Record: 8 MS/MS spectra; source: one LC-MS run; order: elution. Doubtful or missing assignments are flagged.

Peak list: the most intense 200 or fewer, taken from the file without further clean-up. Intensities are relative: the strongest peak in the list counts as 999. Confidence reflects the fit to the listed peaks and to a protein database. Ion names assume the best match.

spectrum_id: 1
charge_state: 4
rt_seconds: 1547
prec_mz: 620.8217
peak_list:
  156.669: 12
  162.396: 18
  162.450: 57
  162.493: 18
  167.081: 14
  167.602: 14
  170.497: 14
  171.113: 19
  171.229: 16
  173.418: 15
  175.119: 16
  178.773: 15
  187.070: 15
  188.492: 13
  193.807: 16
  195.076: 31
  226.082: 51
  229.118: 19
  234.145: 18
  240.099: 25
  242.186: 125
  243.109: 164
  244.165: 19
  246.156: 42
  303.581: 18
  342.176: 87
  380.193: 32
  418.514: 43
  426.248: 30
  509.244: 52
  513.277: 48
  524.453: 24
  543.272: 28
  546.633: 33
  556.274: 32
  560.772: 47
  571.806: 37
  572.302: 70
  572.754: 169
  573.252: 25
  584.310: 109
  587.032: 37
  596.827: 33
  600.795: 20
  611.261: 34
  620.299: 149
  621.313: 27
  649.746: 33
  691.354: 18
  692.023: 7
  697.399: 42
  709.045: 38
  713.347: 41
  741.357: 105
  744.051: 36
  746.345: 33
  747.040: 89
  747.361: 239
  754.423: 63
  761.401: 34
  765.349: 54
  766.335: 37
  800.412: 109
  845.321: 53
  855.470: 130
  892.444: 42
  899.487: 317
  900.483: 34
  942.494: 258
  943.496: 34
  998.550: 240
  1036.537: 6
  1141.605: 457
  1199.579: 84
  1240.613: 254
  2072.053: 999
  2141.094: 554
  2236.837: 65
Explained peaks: 426.248 [y4]; 513.277 [y5]; 584.310 [y6]; 697.399 [y7]; 754.423 [y8]; 855.470 [y9]; 942.494 [y10]; 596.827 [y12++]; 747.040 [y21+++]; 242.186 [b2]; 713.347 [b12++]; 892.444 [b16++]; 2141.094 [y21-H3PO4]; 380.193 [internal EHL]; 943.496 [y10 13C]
Putative IDs:
* LKPS(+79.97)PTKQQAEHLSTGLASHAAK (confidence 0.80)
* LKPSPT(+79.97)KQQAEHLSTGLASHAAK (confidence 0.05)
Too few site-determining ions to place the modification firmly.

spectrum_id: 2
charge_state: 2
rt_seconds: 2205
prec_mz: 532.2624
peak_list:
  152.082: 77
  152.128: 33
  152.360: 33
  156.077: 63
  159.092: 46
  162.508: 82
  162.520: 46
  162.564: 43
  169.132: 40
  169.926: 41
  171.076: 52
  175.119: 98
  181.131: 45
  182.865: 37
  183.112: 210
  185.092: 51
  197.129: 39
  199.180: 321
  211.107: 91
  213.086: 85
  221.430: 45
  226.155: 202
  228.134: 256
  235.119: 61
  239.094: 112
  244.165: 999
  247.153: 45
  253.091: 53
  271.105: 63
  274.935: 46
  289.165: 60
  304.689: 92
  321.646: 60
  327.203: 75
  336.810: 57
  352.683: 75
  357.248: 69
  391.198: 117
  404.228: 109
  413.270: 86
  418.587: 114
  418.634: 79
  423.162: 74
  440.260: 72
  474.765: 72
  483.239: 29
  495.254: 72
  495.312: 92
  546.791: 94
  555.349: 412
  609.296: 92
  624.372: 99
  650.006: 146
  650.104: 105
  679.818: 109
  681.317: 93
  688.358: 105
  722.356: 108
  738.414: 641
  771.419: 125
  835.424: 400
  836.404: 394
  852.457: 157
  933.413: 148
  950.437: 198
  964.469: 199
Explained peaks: 244.165 [y2]; 357.248 [y3]; 555.349 [y5]; 722.356 [y6]; 836.404 [y7]; 950.437 [y8]; 228.134 [b2]; 226.155 [y2-H2O]; 624.372 [y6-H3PO4]; 738.414 [y7-H3PO4]; 852.457 [y8-H3PO4]; 933.413 [y8-NH3]; 211.107 [b2-NH3]; 609.296 [b6-H3PO4]
Putative IDs:
* LNNS(+79.97)PTLPK (confidence 0.99)
Bond coverage: 6 of 8

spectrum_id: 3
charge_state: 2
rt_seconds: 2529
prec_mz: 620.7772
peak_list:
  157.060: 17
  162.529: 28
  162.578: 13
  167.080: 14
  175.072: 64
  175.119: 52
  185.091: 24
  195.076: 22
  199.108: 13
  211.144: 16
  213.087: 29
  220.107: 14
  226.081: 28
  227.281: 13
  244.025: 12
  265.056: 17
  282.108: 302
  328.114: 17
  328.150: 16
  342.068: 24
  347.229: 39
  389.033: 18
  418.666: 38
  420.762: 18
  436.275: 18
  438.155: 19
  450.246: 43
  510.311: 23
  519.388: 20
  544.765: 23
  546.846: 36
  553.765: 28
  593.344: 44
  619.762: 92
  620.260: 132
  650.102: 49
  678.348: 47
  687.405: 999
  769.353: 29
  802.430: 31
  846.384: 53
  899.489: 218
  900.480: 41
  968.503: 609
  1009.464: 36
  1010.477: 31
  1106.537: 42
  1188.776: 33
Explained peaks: 347.229 [y3]; 687.405 [y7]; 802.430 [y8]; 899.489 [y9]; 450.246 [y9++]; 175.072 [b2]; 342.068 [b3]; 968.503 [y10-H3PO4]; 157.060 [b2-H2O]; 167.080 [internal PS-H2O]; 185.091 [internal PS]; 213.087 [internal PD]
Putative IDs:
* SSS(+79.97)PDPSGVSLK (confidence 0.85)
* something else (confidence 0.15)
Bond coverage: 5 of 11

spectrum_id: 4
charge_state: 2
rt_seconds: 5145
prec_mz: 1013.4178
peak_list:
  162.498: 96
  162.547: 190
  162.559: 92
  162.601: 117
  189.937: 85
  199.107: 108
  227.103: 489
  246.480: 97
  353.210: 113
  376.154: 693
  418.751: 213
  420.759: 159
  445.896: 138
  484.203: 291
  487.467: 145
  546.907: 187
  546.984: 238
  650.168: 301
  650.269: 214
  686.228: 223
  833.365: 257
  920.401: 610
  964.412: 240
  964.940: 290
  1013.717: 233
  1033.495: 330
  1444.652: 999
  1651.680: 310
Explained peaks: 833.365 [y7]; 920.401 [y8]; 1033.495 [y9]; 1444.652 [y13]; 484.203 [b5-H3PO4]; 964.412 [prec-H3PO4++]
Putative IDs:
* GIS(+79.97)EDPEGQLSAEEEEAR (confidence 0.60)
* something else (confidence 0.40)

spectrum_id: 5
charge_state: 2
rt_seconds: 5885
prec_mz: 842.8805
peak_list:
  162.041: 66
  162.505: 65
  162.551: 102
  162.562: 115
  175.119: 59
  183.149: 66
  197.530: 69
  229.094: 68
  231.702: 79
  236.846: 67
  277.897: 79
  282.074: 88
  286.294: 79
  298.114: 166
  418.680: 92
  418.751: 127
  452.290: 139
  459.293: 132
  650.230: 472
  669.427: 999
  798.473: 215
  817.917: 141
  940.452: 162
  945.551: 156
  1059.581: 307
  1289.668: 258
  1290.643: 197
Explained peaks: 459.293 [y4]; 669.427 [y6]; 798.473 [y7]; 945.551 [y8]; 1059.581 [y9]; 1289.668 [y11]; 229.094 [b2]; 298.114 [b3-H3PO4]; 452.290 [internal PILQ]
Putative IDs:
* NNS(+79.97)TENFEPILQAK (confidence 0.95)
Bond coverage: 7 of 13

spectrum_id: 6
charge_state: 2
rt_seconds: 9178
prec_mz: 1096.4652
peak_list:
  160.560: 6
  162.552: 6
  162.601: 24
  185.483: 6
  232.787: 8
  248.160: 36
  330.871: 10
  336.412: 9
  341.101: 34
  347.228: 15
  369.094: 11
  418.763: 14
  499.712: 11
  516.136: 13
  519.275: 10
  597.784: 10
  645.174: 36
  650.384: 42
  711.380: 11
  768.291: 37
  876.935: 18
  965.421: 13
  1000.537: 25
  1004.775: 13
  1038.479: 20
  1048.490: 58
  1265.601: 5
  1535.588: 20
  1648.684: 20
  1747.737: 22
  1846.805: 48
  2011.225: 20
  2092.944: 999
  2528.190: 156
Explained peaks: 1535.588 [y13]; 768.291 [y13++]; 1648.684 [y14]; 1747.737 [y15]; 1846.805 [y16]
Putative IDs:
* SEEVVLLQGVNGDKMS(+79.97)PT(+79.97)E (confidence 0.60)
* something else (confidence 0.40)

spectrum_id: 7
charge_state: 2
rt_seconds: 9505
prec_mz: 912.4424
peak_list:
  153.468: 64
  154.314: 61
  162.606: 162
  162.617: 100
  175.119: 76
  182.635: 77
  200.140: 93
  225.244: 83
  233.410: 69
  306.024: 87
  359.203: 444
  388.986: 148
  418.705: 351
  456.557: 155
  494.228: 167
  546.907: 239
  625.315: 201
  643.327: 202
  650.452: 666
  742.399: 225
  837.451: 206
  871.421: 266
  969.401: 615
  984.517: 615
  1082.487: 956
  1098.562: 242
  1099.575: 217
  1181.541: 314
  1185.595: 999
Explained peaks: 175.119 [y1]; 359.203 [y3]; 969.401 [y8]; 1082.487 [y9]; 1181.541 [y10]; 643.327 [b6]; 742.399 [b7]; 871.421 [y8-H3PO4]; 984.517 [y9-H3PO4]; 625.315 [b6-H2O]
Putative IDs:
* TGLEELVLSEINS(+79.97)PSR (confidence 0.85)
* something else (confidence 0.15)
Bond coverage: 5 of 15

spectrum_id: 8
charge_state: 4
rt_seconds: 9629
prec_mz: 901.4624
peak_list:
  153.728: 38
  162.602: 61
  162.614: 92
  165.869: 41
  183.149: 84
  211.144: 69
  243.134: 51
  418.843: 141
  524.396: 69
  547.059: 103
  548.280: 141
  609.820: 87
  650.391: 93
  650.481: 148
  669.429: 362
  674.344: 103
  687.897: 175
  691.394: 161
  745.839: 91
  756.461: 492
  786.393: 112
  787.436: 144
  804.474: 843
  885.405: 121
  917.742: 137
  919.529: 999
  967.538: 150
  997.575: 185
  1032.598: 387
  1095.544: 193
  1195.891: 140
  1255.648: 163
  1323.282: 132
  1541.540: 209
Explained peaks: 885.405 [y7]; 1095.544 [y9]; 548.280 [y9++]; 691.394 [b6]; 804.474 [b7]; 786.393 [b14++]; 674.344 [y6-H3PO4]; 997.575 [y9-H3PO4]; 967.538 [y18-H3PO4++]; 787.436 [b7-NH3]
Putative IDs:
* LIQHAQIPPEDSEIITNMAHLGVPIITDS(+79.97)TLR (confidence 0.30)
* LIQHAQIPPEDSEIITNMAHLGVPIITDST(+79.97)LR (confidence 0.15)
* LIQHAQIPPEDSEIITNMAHLGVPIIT(+79.97)DSTLR (confidence 0.15)
* something else (confidence 0.40)
Too few site-determining ions to place the modification firmly.

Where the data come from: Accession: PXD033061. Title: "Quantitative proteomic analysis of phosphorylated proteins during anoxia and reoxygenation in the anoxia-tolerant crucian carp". In terms of species, the sample is from Carassius carassius. The study asks how protein phosphorylation in the brain and liver of the anoxia-tolerant crucian carp changes during anoxia and reoxygenation. Fish were kept 5 days in normoxia, 5 days in anoxia, or 5 days in anoxia followed by 1 day of reoxygenation, and phosphopeptides were quantified label-free. This deposit holds only brain runs. Sample conditions: material: brain; extract: phosphopeptides (TiO2 enrichment). Cleavage enzyme: trypsin. Recorded on Q Exactive.